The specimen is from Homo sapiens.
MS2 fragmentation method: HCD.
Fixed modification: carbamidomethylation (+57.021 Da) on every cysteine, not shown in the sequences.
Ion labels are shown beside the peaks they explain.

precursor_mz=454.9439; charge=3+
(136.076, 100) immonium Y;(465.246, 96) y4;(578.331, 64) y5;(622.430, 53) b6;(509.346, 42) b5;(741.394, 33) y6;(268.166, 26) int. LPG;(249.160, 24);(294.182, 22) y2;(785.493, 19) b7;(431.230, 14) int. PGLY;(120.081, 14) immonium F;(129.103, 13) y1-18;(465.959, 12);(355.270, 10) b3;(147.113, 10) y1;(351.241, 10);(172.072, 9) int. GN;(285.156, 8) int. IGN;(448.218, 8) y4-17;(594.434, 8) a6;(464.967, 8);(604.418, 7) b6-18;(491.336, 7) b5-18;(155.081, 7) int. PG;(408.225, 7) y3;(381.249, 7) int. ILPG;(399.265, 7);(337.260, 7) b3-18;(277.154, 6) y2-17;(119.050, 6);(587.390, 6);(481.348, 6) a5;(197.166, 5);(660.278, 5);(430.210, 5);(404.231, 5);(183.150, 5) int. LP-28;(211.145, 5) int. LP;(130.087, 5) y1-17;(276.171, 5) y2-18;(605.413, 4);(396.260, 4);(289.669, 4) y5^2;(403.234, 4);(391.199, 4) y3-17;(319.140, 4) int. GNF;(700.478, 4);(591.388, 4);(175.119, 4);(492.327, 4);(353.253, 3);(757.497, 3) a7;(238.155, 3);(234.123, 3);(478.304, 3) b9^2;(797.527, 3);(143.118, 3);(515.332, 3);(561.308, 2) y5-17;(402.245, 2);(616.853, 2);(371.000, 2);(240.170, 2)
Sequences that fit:
  KILPGLYIGNFK	almost certain, 99%
Mods: none
Precursor mass error: +2.0 ppm
Explained intensity: 82%
Bonds covered: 8 of 11
Protein's organism: Homo sapiens
Measured neutral mass: 1361.810 Da